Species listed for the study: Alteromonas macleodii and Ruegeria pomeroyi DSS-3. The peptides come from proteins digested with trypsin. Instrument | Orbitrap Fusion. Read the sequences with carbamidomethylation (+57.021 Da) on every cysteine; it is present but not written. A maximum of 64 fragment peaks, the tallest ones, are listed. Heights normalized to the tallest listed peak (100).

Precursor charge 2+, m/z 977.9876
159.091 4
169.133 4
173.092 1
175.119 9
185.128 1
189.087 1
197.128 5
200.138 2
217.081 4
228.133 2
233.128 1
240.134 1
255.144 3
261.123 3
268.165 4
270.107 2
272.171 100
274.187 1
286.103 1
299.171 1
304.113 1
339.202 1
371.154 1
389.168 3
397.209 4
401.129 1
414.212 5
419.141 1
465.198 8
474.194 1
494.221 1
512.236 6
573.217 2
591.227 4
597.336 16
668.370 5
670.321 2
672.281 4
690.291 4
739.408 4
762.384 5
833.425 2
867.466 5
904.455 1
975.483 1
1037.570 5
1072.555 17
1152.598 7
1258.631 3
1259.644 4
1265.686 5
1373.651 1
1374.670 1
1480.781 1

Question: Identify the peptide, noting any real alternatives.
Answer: ATDTSDVLDGLQAAPLDPR, high

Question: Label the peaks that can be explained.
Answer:
175.119  y1
272.171  y2
597.336  y5
668.370  y6
739.408  y7
867.466  y8
1037.570  y10
1152.598  y11
1265.686  y12
173.092  b2
389.168  b4
591.227  b6
690.291  b7
255.144  y2-NH3
270.107  b3-H2O
371.154  b4-H2O
573.217  b6-H2O
672.281  b7-H2O
189.087  int. TS
217.081  int. TD
240.134  int. AAP
286.103  int. DTS-H2O
299.171  int. GLQ
304.113  int. DTS
397.209  int. APLD
419.141  int. DTSD

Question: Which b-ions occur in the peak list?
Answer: b2, b4, b6 and b7.

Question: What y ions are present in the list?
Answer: y1, y2, y5, y6, y7, y8, y10, y11 and y12.

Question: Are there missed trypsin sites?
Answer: It has none.

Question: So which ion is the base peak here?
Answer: m/z: 272.171 | Ion: y2 | Description: the last 2 residues (PR), charge 1+